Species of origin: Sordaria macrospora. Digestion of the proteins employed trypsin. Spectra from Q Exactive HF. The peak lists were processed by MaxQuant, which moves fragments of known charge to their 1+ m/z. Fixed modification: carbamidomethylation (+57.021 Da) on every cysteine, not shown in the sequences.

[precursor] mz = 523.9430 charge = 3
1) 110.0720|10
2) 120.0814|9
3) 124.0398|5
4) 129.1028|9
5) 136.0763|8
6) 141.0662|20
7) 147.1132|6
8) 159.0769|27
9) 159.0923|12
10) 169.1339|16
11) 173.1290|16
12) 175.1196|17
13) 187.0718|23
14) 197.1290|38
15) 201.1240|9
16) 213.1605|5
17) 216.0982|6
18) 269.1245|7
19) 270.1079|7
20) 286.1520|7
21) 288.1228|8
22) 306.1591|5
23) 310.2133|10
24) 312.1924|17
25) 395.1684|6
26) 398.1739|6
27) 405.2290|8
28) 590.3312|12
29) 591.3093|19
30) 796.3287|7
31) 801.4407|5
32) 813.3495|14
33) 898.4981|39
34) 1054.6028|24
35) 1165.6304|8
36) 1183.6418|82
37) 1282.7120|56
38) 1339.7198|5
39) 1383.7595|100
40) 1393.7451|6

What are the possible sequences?
GETVERPPIWVMR
Match confidence: 0.99

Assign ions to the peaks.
{"175.1196": "y1", "306.1591": "y2", "405.2290": "y3", "591.3093": "y4", "801.4407": "y6", "898.4981": "y7", "1054.6028": "y8", "1183.6418": "y9", "1282.7120": "y10", "1383.7595": "y11", "187.0718": "b2", "288.1228": "b3", "1165.6304": "y9-H2O", "270.1079": "b3-H2O", "159.0769": "a2", "173.1290": "int(TV-CO)", "201.1240": "int(TV)", "286.1520": "int(ER)", "159.0923": "imm. W"}

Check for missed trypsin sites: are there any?
The peptide contains none.

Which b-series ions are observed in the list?
b2 and b3.

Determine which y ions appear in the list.
y1, y2, y3, y4, y6, y7, y8, y9, y10 and y11.